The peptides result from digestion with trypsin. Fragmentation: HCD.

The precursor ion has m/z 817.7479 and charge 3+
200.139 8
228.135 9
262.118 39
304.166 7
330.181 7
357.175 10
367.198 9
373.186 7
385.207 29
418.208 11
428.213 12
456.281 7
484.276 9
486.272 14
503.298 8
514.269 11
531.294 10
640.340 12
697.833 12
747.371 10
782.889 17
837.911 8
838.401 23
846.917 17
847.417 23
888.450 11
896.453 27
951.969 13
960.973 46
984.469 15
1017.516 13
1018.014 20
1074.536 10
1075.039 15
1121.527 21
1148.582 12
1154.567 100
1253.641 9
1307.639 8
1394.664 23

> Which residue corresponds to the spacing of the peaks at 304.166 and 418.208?
Measured gap 114.042 versus residue mass 114.043: a match to asparagine (N).

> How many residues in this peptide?
Residue count: 22.

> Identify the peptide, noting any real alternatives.
GVFNIEVQAVSSVHTQDNHLEK
Confidence in the match: high

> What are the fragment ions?
internal NI-28: 200.14
internal NI: 228.14
internal FN: 262.12
b(3): 304.17
internal NIE: 357.18
b(4): 418.21
internal EVQA: 428.21
a(5): 503.30
b(5)-17: 514.27
b(5): 531.29
y(5): 640.34
y(12)(2+): 697.83
y(13)(2+): 747.37
y(14)(2+): 782.89
y(15)-18(2+): 837.91
y(15)-17(2+): 838.40
y(15)(2+): 846.92
y(15)(2+) isotope: 847.42
y(16)(2+): 896.45
y(17)-18(2+): 951.97
y(17)(2+): 960.97
y(8): 984.47
y(18)(2+): 1017.52
y(18)(2+) isotope: 1018.01
y(19)(2+): 1074.54
y(19)(2+) isotope: 1075.04
y(9): 1121.53
y(11): 1307.64
y(12): 1394.66